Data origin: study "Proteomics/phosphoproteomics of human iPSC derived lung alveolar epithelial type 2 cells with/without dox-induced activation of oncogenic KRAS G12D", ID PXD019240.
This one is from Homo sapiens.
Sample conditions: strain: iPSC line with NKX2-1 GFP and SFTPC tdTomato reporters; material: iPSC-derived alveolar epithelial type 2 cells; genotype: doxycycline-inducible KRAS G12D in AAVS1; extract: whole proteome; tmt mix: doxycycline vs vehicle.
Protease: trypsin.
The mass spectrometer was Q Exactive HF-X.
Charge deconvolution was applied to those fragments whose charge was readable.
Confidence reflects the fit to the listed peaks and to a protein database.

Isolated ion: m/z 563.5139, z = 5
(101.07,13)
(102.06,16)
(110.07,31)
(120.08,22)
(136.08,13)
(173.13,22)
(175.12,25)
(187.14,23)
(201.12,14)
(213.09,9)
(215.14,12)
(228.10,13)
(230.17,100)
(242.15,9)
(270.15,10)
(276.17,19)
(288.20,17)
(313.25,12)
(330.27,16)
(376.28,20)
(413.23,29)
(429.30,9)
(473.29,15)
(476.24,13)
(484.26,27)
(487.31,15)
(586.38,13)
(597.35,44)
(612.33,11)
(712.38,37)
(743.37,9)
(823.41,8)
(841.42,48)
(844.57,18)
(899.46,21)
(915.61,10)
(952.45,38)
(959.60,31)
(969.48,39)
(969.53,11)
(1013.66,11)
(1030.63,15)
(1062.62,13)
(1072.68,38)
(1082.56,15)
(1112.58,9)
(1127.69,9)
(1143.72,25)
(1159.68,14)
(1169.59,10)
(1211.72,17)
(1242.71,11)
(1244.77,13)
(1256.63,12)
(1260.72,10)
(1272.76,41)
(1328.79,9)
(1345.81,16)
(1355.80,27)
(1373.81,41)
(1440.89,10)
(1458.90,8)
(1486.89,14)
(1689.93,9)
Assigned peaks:
y1 +R 175.12
y2 +T 276.17
y3 +H 413.23
y4 +A 484.26
y5 +L 597.35
y6 +D 712.38
y7 +E 841.42
y8 +Q 969.48
y9 +L 1082.56
y10 +S 1169.59
y11 +S 1256.63
b3 +LDK[+229.1629] 586.38
b5 +EK[+229.1629] 1072.68
b6 +A 1143.72
b7 +E 1272.76
b8 +T 1373.81
b9 +L 1486.89
y7-H2O 823.41
y8-NH3 952.45
y8-H2O++ 476.24
b8-H2O 1355.80
a2 201.12
a7 1244.77
a8 1345.81
a9 1458.90
int. TL-CO 187.14
int. TL 215.14
int. LQ 242.15
int. K[+229.1629]A 429.30
int. DK[+229.1629] 473.29
int. K[+229.1629]E 487.31
int. K[+229.1629]EK[+229.1629] 844.57
int. K[+229.1629]EK[+229.1629]A 915.61
int. DK[+229.1629]EK[+229.1629] 959.60
imm Q 101.07
imm E 102.06
imm H 110.07
whole tag 230.17
Peptide matches:
- LDK[+229.1629]EK[+229.1629]AETLASSLQEDLAHTR [0.99]
PTMs: a TMT 6/10/11-plex tag on K3 and a TMT 6/10/11-plex tag on K5 | Chemical formula: C115[13C]8H207N31[15N]2O41 | Monoisotopic mass: 2812.5336 Da | Backbone bonds with an ion: 17 of 20 | Species: Homo sapiens | Precursor neutral mass: 2812.533 Da